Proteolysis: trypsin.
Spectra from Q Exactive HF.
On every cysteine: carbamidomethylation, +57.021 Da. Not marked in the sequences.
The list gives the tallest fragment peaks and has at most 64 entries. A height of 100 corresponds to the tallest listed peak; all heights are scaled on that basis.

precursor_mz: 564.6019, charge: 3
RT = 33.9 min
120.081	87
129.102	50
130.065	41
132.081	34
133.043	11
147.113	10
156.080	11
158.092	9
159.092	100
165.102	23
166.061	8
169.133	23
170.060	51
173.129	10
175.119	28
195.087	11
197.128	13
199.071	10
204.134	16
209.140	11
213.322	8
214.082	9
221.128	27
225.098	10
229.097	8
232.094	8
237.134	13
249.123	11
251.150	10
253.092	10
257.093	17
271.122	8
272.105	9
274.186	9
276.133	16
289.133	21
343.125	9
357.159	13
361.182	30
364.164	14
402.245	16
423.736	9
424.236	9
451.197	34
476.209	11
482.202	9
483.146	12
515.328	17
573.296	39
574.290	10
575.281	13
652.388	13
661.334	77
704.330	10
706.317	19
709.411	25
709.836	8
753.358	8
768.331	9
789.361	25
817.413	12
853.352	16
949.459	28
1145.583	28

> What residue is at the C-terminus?
Lysine, K.

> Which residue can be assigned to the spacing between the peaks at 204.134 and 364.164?
It works out to 160.030, which fits cysteine (C) with carbamidomethylation (residue mass 160.031).

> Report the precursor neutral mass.
1690.784 Da. Working: subtract the proton mass 1.00728 from the m/z, then multiply by 3.

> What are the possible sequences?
{"WSGSEPVCKPISCGK": "almost certain"}

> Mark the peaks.
129.102 y1-18 | 133.043 immonium C(cam) | 147.113 y1 | 159.092 immonium W | 204.134 y2 | 214.082 int(SGS-18) | 232.094 int(SGS) | 357.159 int(PVC) | 364.164 y3 | 451.197 y4 | 573.296 y10(2+) | 661.334 y6 | 709.836 y13(2+) | 753.358 y14(2+) | 949.459 y8 | 1145.583 y10